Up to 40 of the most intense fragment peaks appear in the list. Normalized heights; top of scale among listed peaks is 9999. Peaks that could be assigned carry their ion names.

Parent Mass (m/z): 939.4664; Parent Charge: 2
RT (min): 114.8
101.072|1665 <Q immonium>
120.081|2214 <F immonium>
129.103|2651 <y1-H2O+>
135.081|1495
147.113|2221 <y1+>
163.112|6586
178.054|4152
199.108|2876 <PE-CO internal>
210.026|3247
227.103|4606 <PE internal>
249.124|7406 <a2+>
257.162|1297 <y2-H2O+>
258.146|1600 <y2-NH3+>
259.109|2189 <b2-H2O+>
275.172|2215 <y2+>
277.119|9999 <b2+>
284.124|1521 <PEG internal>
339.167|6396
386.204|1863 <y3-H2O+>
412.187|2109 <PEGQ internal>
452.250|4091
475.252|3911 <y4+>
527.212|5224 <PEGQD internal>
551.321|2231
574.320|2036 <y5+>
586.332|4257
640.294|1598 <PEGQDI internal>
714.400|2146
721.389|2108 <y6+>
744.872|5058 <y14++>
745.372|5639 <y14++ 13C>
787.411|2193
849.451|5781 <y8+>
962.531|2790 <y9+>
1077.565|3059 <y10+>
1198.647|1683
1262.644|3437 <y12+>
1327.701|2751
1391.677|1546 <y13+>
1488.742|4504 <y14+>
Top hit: EFLPEGQDIGAFVAEQK 0.99
Monoisotopic mass: 1876.9207 Da; Precursor error: -1.3 ppm; Protein: Eukaryotic translation initiation factor 4 gamma 1 (EIF4G1, Q04637); Protein positions: 1405-1421; Species: Homo sapiens; Neutral mass: 1876.918 Da; Order taken from the database: E1-F2, G6-Q7, G10-A11, A14-E15

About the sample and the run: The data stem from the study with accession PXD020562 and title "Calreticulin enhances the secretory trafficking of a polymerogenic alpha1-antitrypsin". This one is from Homo sapiens. Recorded for this sample: strain: Huh7.5; material: hepatoma cells; treatment: transfected with eYFP-ATZ; extract: GFP-Trap pull-down of eYFP-ATZ. Peptides were produced with trypsin as the protease. Peptide fragmentation: HCD.